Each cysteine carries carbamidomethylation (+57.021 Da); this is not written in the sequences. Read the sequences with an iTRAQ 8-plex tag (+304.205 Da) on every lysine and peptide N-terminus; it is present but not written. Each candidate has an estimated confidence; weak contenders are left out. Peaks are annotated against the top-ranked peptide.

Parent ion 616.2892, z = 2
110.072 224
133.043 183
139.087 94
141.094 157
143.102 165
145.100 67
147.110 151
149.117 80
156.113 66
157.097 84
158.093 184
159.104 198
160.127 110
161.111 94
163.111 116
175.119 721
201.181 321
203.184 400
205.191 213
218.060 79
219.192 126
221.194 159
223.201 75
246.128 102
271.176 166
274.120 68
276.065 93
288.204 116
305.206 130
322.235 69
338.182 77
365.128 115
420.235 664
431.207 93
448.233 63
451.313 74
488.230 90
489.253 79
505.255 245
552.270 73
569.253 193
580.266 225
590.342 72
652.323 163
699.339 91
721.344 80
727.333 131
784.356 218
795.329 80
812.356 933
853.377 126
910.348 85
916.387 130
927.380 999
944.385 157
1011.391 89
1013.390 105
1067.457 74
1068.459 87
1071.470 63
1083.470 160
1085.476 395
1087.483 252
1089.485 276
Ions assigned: y1 175.12; y2 288.20; y3 448.23; y4 505.26; y5 652.32; y6 812.36; b1 420.24; b2 580.27; b3 727.33; b4 784.36; b5 944.39; y1-NH3 158.09; y2-NH3 271.18; y3-NH3 431.21; y4-NH3 488.23; y6-NH3 795.33; a2 552.27; a3 699.34; a5 916.39; int CFG 365.13; imm C(cam) 133.04
Suggested sequence: DCFGCLR
How sure: confident, 99%
Lower-ranked matches: nothing close
Molecular formula: C44[13C]7H82N15[15N]O15S2
Theoretical neutral mass: 1230.5792 Da
Mass error: -12.5 ppm
Share of listed intensity explained: 42%
Backbone bonds with an ion: 6 of 6
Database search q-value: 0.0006
Taxon: Sus scrofa
Order not shown by the fragments: none

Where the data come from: The analysed material came from Sus scrofa domesticus. Sample conditions: run type: fraction series; strain: Duroc x Landrace x Large White crossbred; material: longissimus dorsi skeletal muscle; multiplexed diets: control (1.31% lysine), lysine deficiency (0.83% lysine), lysine rescue, pooled reference; fraction: 14. Digestion: trypsin. Precursors were fragmented using HCD; instrument: Orbitrap Fusion.